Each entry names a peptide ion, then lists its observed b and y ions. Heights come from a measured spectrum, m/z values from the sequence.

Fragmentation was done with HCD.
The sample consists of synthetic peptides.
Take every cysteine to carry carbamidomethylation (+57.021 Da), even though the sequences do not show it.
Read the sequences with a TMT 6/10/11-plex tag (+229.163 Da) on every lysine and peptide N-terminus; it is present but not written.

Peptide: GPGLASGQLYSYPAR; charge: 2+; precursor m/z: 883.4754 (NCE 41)
175.119 = 100 (y1+)
246.156 = 3 (y2+)
287.192 = 50 (b1+)
343.209 = 36 (y3+)
384.244 = 3 (b2+)
441.266 = 33 (b3+)
506.272 = 15 (y4+)
554.350 = 47 (b4+)
593.304 = 15 (y5+)
625.387 = 41 (b5+)
712.419 = 18 (b6+)
756.367 = 13 (y6+)
769.441 = 20 (b7+)
897.499 = 63 (b8+)
997.510 = 4 (y8+)
1010.583 = 21 (b9+)
1054.532 = 10 (y9+)
1141.564 = 17 (y10+)
1173.646 = 8 (b10+)
1212.601 = 17 (y11+)
1260.679 = 6 (b11+)
1325.685 = 5 (y12+)
1382.706 = 7 (y13+)
1479.759 = 13 (y14+)
1591.832 = 9 (b14+)

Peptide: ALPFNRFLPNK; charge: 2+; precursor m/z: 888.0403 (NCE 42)
301.207 = 100 (b1+)
376.276 = 36 (y1+)
414.291 = 65 (b2+)
464.782 = 5 (b6++)
490.319 = 5 (y2+)
511.344 = 2 (b3+)
587.371 = 59 (y3+)
658.413 = 8 (b4+)
681.398 = 3 (y9++)
700.456 = 10 (y4+)
737.940 = 3 (y10++)
772.456 = 8 (b5+)
847.524 = 6 (y5+)
928.557 = 6 (b6+)
1361.789 = 13 (y9+)
1399.805 = 2 (b10+)
1474.873 = 2 (y10+)

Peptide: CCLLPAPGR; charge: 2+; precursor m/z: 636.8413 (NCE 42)
175.119 = 95 (y1+)
232.140 = 8 (y2+)
329.193 = 56 (y3+)
390.201 = 45 (b1+)
400.230 = 10 (y4+)
442.245 = 5 (y8++)
497.283 = 78 (y5+)
550.232 = 86 (b2+)
610.367 = 16 (y6+)
663.316 = 100 (b3+)
723.451 = 11 (y7+)
776.400 = 85 (b4+)
883.482 = 22 (y8+)
944.490 = 12 (b6+)

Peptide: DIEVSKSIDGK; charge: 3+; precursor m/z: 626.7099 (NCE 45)
345.197 = 100 (b1+)
376.276 = 22 (y1+)
433.297 = 96 (y2+)
458.281 = 25 (b2+)
548.324 = 19 (y3+)
553.353 = 3 (y6++)
565.845 = 6 (b6++)
587.324 = 59 (b3+)
596.869 = 6 (y7++)
609.361 = 6 (b7++)
646.403 = 5 (y8++)
661.408 = 8 (y4+)
665.903 = 1 (b8++)
686.392 = 18 (b4+)
710.924 = 2 (y9++)
723.416 = 11 (b9++)
748.440 = 15 (y5+)
767.466 = 5 (y10++)
773.424 = 10 (b5+)
1192.730 = 2 (y7+)

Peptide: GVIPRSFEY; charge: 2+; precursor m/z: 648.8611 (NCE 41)
182.081 = 9 (y1+)
287.192 = 16 (b1+)
376.753 = 13 (b5++)
386.260 = 60 (b2+)
420.269 = 3 (b6++)
493.803 = 3 (b7++)
499.344 = 100 (b3+)
558.324 = 9 (b8++)
596.397 = 2 (b4+)
798.378 = 22 (y6+)
911.462 = 5 (y7+)
1010.531 = 4 (y8+)

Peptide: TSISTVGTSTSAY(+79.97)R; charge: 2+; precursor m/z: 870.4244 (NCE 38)
175.119 = 86 (y1+)
331.218 = 74 (b1+)
418.149 = 14 (y2+)
418.250 = 100 (b2+)
489.186 = 13 (y3+)
531.334 = 61 (b3+)
576.218 = 22 (y4+)
618.366 = 54 (b4+)
677.265 = 13 (y5+)
719.414 = 71 (b5+)
764.297 = 22 (y6+)
818.482 = 55 (b6+)
865.345 = 17 (y7+)
875.504 = 25 (b7+)
922.367 = 63 (y8+)
976.551 = 19 (b8+)
1021.435 = 28 (y9+)
1063.583 = 12 (b9+)
1122.483 = 21 (y10+)
1164.631 = 6 (b10+)
1209.515 = 59 (y11+)
1251.663 = 6 (b11+)
1322.599 = 19 (y12+)
1409.631 = 28 (y13+)
1565.730 = 15 (b13+)

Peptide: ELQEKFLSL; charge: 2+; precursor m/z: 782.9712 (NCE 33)
219.134 = 2 (y2+)
359.213 = 30 (b1+)
472.297 = 13 (b2+)
543.832 = 28 (b5++)
600.355 = 12 (b3+)
603.868 = 5 (y8++)
617.366 = 64 (b6++)
673.908 = 100 (b7++)
717.424 = 52 (b8++)
729.398 = 13 (b4+)
836.544 = 11 (y5+)
965.587 = 6 (y6+)
1086.656 = 1 (b5+)
1093.646 = 8 (y7+)
1206.729 = 9 (y8+)

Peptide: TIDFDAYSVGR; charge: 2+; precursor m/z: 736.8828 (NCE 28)
175.119 = 18 (y1+)
232.140 = 5 (y2+)
331.218 = 31 (b1+)
418.241 = 5 (y4+)
444.302 = 15 (b2+)
559.329 = 76 (b3+)
581.304 = 4 (y5+)
652.341 = 100 (y6+)
706.397 = 6 (b4+)
767.368 = 7 (y7+)
821.424 = 68 (b5+)
892.461 = 13 (b6+)
914.437 = 41 (y8+)
1029.464 = 10 (y9+)
1055.525 = 6 (b7+)
1142.557 = 16 (b8+)
1241.625 = 2 (b9+)
1298.647 = 5 (b10+)

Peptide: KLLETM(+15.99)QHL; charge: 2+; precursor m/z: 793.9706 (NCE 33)
269.161 = 100 (y2+)
397.219 = 8 (y3+)
471.823 = 11 (b4++)
522.347 = 17 (b5++)
544.255 = 5 (y4+)
587.428 = 23 (b1+)
595.865 = 25 (b6++)
645.302 = 9 (y5+)
659.894 = 60 (b7++)
700.512 = 14 (b2+)
728.423 = 68 (b8++)
774.345 = 4 (y6+)
813.596 = 16 (b3+)
942.639 = 34 (b4+)
1000.513 = 3 (y8+)
1043.687 = 16 (b5+)
1190.722 = 11 (b6+)
1318.781 = 16 (b7+)